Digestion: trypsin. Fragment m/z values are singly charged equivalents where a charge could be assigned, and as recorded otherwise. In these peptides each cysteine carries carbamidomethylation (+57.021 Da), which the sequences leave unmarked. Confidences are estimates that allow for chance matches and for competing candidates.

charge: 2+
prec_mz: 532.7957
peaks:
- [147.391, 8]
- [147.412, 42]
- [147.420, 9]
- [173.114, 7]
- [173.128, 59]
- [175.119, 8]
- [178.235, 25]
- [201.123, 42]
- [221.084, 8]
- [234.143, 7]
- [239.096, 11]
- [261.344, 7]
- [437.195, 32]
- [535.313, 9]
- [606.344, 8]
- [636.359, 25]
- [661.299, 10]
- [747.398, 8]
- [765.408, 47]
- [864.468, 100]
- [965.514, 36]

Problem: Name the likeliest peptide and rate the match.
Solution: {"VTVETTTVSK": "99%"}

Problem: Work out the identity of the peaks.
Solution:
mz,ion
173.128,a2
201.123,b2
234.143,y2
535.313,y5
636.359,y6
747.398,y7-H2O
765.408,y7
864.468,y8
965.514,y9

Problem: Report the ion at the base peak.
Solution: m/z 864.468 corresponds to y8, i.e. the last 8 residues (VETTTVSK), charge 1+.

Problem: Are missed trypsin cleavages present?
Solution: None.

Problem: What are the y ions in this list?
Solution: y2, y5, y6, y7, y8 and y9.